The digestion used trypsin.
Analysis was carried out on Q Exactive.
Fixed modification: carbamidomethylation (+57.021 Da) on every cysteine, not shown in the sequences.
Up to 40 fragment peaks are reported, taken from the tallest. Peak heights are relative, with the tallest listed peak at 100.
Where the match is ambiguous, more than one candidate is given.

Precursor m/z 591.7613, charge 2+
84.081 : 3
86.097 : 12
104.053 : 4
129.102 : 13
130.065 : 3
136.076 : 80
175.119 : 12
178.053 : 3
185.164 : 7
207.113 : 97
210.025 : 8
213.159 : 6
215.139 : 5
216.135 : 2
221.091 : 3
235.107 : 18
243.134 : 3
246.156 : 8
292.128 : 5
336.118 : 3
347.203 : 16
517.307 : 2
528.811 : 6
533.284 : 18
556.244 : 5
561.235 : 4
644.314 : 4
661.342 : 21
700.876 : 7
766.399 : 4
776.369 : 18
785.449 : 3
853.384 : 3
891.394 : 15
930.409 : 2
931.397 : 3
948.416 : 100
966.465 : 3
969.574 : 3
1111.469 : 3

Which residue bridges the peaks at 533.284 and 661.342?
A difference of 128.058 is observed; it matches glutamine (Q), residue mass 128.059.

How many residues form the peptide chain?
The peptide has 10 residues.

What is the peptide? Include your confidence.
AYGDDQWTAR (confidence 99%)

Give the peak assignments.
136.076 immonium Y | 175.119 y1 | 207.113 a2 | 221.091 int(YG) | 235.107 b2 | 246.156 y2 | 292.128 b3 | 336.118 int(YGD) | 347.203 y3 | 533.284 y4 | 556.244 y9++ | 644.314 y5-NH3 | 661.342 y5 | 776.369 y6 | 891.394 y7 | 930.409 y8-H2O | 931.397 y8-NH3 | 948.416 y8